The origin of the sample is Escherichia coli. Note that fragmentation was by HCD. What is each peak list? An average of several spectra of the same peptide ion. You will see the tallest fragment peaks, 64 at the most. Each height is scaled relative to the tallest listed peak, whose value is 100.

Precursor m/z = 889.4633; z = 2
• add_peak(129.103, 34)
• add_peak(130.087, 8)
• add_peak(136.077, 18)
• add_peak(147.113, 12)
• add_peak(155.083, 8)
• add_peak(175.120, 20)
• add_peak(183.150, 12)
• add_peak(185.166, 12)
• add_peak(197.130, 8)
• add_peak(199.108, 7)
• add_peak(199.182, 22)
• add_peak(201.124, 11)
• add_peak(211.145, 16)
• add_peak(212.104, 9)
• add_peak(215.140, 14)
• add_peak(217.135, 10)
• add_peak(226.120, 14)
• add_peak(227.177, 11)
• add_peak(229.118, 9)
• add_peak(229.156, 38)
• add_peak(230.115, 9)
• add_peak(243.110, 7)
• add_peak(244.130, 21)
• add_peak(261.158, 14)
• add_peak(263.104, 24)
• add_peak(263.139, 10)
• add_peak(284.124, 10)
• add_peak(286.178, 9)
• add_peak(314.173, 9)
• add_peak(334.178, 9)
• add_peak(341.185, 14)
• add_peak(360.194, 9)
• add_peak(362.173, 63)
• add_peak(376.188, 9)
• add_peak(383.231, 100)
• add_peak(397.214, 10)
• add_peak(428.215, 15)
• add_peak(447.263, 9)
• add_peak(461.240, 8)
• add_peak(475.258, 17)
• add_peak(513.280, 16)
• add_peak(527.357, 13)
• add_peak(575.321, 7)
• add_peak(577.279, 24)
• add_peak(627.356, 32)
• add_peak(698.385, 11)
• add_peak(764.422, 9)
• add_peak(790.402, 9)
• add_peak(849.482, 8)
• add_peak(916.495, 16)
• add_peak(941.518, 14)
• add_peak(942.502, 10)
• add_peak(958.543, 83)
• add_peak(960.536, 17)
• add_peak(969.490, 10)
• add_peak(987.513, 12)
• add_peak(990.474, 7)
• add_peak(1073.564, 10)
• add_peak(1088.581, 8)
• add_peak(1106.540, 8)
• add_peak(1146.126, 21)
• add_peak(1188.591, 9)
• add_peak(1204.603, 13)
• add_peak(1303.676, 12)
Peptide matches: {"FDVIVMDPPKFVENK": "secure"}
Mods: none
Backbone bonds with an ion: 8 of 14
Organism: Escherichia coli
Peak labels:
- 958.543: y8
- 362.173: b3
- 129.103: y1-18
- 263.104: b2
- 244.130: y2-17
- 475.258: b4
- 941.518: y8-17
- 261.158: y2
- 1204.603: y10
- 1303.676: y11
- 147.113: y1
- 698.385: internal PPKFVE
- 1073.564: y9
- 334.178: a3
- 376.188: internal FVE
- 447.263: a4
- 130.087: y1-17